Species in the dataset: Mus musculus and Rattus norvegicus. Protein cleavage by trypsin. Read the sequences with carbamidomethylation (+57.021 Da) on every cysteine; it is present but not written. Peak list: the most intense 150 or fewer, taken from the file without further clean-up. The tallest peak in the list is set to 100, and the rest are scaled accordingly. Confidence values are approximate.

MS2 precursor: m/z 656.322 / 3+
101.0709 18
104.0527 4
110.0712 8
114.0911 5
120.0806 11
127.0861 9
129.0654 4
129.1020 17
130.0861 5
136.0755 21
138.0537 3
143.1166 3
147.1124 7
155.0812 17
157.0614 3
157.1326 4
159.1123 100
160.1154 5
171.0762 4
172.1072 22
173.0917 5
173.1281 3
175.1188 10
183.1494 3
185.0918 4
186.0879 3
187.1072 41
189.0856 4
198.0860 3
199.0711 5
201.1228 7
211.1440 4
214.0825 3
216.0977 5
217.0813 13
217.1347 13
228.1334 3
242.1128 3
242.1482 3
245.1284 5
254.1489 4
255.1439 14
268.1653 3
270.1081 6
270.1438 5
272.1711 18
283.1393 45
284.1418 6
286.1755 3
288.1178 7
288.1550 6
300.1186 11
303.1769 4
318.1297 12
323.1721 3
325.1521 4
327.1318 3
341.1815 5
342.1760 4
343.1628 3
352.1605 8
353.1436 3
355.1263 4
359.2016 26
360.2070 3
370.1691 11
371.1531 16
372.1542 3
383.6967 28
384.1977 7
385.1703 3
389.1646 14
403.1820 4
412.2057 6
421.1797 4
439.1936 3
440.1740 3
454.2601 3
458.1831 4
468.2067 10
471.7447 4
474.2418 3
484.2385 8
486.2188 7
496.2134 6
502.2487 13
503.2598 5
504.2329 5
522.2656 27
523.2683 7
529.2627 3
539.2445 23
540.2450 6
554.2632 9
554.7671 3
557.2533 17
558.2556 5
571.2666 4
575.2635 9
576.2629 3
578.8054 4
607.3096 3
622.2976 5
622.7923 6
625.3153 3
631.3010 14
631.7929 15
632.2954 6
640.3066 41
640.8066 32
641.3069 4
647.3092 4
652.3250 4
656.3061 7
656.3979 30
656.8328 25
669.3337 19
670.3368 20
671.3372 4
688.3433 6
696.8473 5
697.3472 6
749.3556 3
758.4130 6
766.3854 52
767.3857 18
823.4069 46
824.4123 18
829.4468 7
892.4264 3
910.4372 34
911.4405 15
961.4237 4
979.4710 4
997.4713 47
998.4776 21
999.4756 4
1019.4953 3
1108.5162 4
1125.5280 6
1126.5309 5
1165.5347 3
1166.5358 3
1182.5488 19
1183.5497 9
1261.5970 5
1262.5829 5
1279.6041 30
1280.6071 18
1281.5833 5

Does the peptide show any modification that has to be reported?
Negative.

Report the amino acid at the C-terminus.
That is arginine (R).

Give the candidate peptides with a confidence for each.
SVTDTALPGQSSGPFYSPR
Posterior probability: 0.99
Also possible: none found

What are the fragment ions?
y1	175.12
y2	272.17
y3	359.20
y4	522.27
y5	669.33
y6	766.39
y6++	383.70
y7	823.41
y7++	412.21
y8	910.44
y9	997.47
y10	1125.53
y11	1182.55
y12	1279.60
y12++	640.31
y13++	696.85
b2	187.11
b3	288.16
b4	403.18
b5	504.23
b6	575.26
b7	688.34
y2-NH3	255.14
y3-NH3	342.18
y6-NH3	749.36
y8-H2O	892.43
y10-H2O++	554.26
y11-NH3	1165.53
y12-H2O	1261.60
y12-NH3	1262.58
y12-H2O++	631.30
y12-NH3++	631.79
b3-H2O	270.14
b4-H2O	385.17
b5-H2O	486.22
b6-H2O	557.25
b7-H2O	670.34
b14-NH3	1281.58
a2	159.11
internal PG-CO	127.09
internal PG	155.08
internal TA	173.09
internal VT-CO	173.13
internal LP-CO	183.15
internal SP	185.09
internal GQ	186.09
internal TD-CO	189.09
internal QS-H2O	198.09
internal TD-H2O	199.07
internal VT	201.12
internal LP	211.14
internal QS	216.10
internal TD	217.08
internal PF-CO	217.13
internal SGP	242.11
internal PF	245.13
internal LPG	268.17
internal DTA-H2O	270.11
internal PGQ	283.14
internal TAL	286.18
internal DTA	288.12
internal TDT-H2O	300.12
internal TDT	318.13
internal PGQS	370.17
internal TDTA	389.16
immonium Q	101.07
immonium F	120.08
immonium Y	136.08
a2 isotope	160.12
internal PGQ isotope	284.14
y3 isotope	360.21
y6++ isotope	384.20
y4 isotope	523.27
y10-H2O++ isotope	554.77
b6-H2O isotope	558.26
b6 isotope	576.26
y12-NH3++ isotope	632.30
y12++ isotope	640.81
y12++ 2nd isotope	641.31
b7-H2O isotope	671.34
y13++ isotope	697.35
y6 isotope	767.39
y7 isotope	824.41
y8 isotope	911.44
y9 isotope	998.48
y9 2nd isotope	999.48
y10 isotope	1126.53
y11-NH3 isotope	1166.54
y11 isotope	1183.55
y12 isotope	1280.61

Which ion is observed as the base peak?
The peak at m/z 159.1123 is the ion a2, which here means the first 2 residues (SV), charge 1+, minus CO.

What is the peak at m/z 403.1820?
The signal at m/z 403.1820 is annotated b4: the first 4 residues (SVTD), charge 1+.

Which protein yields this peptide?
Protein bassoon (Bsn, O88737, Mus musculus), residues 1932 to 1950.